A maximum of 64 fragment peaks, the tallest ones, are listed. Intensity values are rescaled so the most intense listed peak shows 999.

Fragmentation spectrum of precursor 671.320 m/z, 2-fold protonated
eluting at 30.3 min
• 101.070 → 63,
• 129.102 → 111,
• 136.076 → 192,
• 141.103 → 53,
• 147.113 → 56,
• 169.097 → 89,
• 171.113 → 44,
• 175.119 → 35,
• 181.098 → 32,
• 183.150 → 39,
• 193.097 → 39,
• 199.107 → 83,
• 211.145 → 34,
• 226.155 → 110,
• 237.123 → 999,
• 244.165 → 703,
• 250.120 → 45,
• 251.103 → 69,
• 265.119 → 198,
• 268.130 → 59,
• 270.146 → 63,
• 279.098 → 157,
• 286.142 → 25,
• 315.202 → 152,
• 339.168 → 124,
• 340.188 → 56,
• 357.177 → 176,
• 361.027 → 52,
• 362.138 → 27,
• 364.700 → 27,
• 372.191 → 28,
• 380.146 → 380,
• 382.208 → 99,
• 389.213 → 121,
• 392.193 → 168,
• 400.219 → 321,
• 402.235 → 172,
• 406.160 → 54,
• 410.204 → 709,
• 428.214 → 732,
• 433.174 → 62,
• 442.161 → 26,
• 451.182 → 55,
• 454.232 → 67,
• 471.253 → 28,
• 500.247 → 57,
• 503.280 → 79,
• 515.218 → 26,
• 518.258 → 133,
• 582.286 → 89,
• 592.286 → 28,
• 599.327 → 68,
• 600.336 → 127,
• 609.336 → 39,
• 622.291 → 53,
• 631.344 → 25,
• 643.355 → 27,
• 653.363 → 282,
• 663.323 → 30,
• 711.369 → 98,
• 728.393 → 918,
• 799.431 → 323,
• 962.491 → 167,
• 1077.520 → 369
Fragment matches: 147.113 -> y1, 389.213 -> y3, 518.258 -> y4, 631.344 -> y5, 728.393 -> y6, 364.700 -> y6 2+, 799.431 -> y7, 400.219 -> y7 2+, 962.491 -> y8, 1077.520 -> y9, 265.119 -> b2, 380.146 -> b3, 129.102 -> y1-H2O, 372.191 -> y3-NH3, 500.247 -> y4-H2O, 711.369 -> y6-NH3, 362.138 -> b3-H2O, 237.123 -> a2, 141.103 -> int. AP-CO, 169.097 -> int. AP, 183.150 -> int. PI-CO, 211.145 -> int. PI, 251.103 -> int. YD-CO, 279.098 -> int. YD, 339.168 -> int. IEN-H2O, 340.188 -> int. PIE, 357.177 -> int. IEN, 442.161 -> int. YDY, 454.232 -> int. PIEN, 582.286 -> int. PIENQ, 101.070 -> Imm-Q, 136.076 -> Imm-Y
Potential peptides:
1) TYDYAPIENQK - confident
Theoretical neutral mass: 1340.6248 Da
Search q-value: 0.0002
From protein: Mannose-6-phosphate isomerase (SMACR_06928, A0A8S8ZS65)
Species: Sordaria macrospora
Neutral mass: 1340.625 Da

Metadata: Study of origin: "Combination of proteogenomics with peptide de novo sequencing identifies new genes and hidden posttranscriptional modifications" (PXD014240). Sample organism: Sordaria macrospora. Experimental condition: strain: R19027 (wild type); genotype: wild type; genome: PRJNA391581; material: mycelium; time: 7 days; medium: BMM liquid medium; method: trypsin digestion, pH 8. The peptides come from proteins digested with trypsin.